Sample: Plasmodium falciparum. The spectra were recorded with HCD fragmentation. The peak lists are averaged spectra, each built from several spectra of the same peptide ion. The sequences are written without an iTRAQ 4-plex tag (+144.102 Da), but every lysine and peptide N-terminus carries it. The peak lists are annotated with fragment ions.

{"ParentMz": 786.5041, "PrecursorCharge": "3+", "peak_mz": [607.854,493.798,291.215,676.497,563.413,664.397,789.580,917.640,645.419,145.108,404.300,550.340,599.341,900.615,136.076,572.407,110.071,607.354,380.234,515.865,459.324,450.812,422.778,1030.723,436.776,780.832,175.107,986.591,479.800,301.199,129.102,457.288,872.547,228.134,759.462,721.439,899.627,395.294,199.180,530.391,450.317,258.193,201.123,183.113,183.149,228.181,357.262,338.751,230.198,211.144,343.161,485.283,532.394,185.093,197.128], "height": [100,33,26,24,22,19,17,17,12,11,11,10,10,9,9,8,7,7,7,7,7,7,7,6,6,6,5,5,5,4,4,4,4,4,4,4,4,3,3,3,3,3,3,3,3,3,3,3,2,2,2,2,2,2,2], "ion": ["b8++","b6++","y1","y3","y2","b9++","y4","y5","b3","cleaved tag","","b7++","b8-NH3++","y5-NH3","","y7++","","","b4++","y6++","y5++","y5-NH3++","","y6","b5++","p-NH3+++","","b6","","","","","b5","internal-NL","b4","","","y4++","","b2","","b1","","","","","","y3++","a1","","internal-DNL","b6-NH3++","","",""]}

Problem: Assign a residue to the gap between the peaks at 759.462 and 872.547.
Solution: The match is leucine or isoleucine (L/I): gap 113.085, residue mass 113.084.

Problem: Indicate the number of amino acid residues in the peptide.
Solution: It contains 15 residues.

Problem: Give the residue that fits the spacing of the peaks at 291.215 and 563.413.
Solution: Gap 272.198: lysine (K) with an iTRAQ 4-plex tag, residue mass 272.197.

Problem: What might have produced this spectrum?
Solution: IKDNLNLDLIQIIKK
Conf.: almost certain, 99%

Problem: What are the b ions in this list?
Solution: b1, b2, b3, b4, b5, b6, b7, b8 and b9.

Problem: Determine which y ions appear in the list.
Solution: y1, y2, y3, y4, y5, y6 and y7.